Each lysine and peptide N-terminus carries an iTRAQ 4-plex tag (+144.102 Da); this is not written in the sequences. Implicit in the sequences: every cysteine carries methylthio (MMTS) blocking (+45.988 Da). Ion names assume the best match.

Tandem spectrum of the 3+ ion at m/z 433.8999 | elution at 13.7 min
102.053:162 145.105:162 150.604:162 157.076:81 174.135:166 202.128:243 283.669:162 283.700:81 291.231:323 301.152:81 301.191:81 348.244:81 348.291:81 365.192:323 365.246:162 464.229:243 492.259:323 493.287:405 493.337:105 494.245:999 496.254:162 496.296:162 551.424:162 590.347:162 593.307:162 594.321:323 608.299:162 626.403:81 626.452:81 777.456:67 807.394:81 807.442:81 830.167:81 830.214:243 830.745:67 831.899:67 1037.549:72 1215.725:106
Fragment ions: 493.287 y3 +AMK, 202.128 b1 +G, 365.192 b2 +Y, 494.245 b3 +E, 593.307 b4 +V, 807.394 b6 +VD, 174.135 a1, 102.053 E immonium
Possible identities:
1) GYEVVDAMK (fairly confident, 95%)
Matched intensity: 38% | Bond coverage: 5 of 8 | Protein match: peroxidase (COLO4_10442, A0A1R3K8I9) | Precursor neutral mass: 1298.678 Da | Order taken from the database: V5-D6, A7-K9

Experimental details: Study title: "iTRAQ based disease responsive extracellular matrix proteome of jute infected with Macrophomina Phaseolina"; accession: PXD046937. The specimen is from Corchorus olitorius. Experimental condition: run type: fraction series; material: seedling extracellular matrix; extract: CaCl2-extracted cell wall proteins; itraq mix: uninfected control (114), Macrophomina phaseolina infected 24 h (115), 48 h (116), 96 h (117); fraction: SCX fraction 3. Digestion was done with trypsin. For these measurements the instrument was TripleTOF 6600.